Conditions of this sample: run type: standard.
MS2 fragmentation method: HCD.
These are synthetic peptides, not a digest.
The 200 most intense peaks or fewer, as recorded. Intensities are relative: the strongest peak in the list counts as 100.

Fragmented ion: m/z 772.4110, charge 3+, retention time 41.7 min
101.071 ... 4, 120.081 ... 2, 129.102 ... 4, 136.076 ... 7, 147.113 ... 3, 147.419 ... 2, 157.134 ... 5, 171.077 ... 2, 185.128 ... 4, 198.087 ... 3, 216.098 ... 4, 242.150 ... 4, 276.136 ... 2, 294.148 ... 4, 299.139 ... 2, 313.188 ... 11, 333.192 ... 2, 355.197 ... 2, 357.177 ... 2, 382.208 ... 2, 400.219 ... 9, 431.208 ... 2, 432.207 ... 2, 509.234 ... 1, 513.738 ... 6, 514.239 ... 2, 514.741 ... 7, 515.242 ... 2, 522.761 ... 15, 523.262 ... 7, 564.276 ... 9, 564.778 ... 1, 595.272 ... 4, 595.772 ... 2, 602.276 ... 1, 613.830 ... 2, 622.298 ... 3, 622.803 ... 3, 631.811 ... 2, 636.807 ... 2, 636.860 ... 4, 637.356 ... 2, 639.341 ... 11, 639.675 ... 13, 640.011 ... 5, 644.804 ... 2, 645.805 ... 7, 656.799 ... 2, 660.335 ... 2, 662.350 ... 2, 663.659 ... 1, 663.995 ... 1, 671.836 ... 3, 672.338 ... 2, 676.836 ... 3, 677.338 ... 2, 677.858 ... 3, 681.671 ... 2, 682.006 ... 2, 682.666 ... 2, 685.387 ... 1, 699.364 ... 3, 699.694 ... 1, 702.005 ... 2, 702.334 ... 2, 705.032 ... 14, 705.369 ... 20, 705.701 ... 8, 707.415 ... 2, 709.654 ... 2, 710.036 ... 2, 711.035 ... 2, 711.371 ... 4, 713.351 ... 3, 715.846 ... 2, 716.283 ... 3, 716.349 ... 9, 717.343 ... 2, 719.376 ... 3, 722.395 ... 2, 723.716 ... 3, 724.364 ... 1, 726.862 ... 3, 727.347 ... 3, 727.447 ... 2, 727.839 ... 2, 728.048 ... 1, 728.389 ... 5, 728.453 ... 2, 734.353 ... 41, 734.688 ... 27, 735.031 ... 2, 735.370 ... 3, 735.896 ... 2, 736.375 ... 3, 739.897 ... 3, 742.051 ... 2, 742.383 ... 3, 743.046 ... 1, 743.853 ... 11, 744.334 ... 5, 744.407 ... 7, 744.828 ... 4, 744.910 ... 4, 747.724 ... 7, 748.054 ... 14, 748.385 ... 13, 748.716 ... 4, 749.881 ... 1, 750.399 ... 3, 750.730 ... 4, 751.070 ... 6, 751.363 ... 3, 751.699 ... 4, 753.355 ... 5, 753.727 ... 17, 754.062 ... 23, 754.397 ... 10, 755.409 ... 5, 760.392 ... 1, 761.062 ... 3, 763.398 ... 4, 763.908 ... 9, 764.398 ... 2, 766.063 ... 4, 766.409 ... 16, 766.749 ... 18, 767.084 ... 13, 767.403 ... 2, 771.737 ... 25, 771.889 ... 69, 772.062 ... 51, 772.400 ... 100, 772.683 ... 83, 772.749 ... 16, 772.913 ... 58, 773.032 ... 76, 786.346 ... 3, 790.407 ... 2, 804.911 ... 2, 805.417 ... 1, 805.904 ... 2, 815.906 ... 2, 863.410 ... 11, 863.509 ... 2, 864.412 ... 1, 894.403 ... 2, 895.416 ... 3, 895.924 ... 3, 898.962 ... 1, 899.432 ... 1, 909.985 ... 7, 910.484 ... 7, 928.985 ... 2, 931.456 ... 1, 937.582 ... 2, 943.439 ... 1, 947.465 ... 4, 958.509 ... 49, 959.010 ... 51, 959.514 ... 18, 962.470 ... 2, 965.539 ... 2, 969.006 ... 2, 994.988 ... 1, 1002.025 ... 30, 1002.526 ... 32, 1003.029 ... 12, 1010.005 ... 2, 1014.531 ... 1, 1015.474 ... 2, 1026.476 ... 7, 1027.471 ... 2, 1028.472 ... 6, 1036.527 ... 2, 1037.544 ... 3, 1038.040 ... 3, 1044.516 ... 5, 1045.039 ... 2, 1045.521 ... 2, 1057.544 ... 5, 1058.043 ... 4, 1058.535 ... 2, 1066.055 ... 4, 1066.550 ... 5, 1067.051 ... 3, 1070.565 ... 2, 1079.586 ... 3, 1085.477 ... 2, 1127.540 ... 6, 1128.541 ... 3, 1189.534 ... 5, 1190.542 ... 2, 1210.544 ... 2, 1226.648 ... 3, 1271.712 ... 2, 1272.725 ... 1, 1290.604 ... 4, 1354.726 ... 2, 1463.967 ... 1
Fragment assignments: {"959.01": "y16(2+)+i", "958.51": "y16(2+)", "1002.53": "y17(2+)+i", "1002.03": "y17(2+)", "766.75": "parent-H2O(3+)+i", "959.51": "y16(2+)+2i", "766.41": "parent-H2O(3+)", "522.76": "y8(2+)", "767.08": "parent-H2O(3+)+2i", "1003.03": "y17(2+)+2i", "313.19": "b3", "400.22": "b4", "910.48": "y15(2+)+i", "136.08": "immonium Y", "909.99": "y15(2+)", "523.26": "y8(2+)+i", "157.13": "a2", "1044.52": "y8", "753.36": "y5", "1066.55": "y18(2+)+i", "1057.54": "y18-NH3(2+)", "1066.06": "y18(2+)", "947.47": "y7", "129.10": "y1-H2O", "185.13": "b2", "101.07": "immonium Q", "711.37": "y18(3+)+i", "1058.04": "y18-NH3(2+)+i", "1067.05": "y18(2+)+2i", "147.11": "y1", "726.86": "y12(2+)", "1271.71": "b12", "382.21": "b4-H2O", "333.19": "y2", "711.04": "y18(3+)", "804.91": "y13(2+)", "1045.52": "y8+i", "863.51": "b8", "707.42": "b7", "1272.73": "b12+i", "805.42": "y13(2+)+i"}
ID: ALQSPPLRPPDVPPPEQYWK 0.99
Chemical formula: C109H163N27O29
Explained intensity: 26%
Precursor neutral mass: 2314.211 Da
Order taken from the database: A1-L2, P6-L7, P9-V12, E16-Y18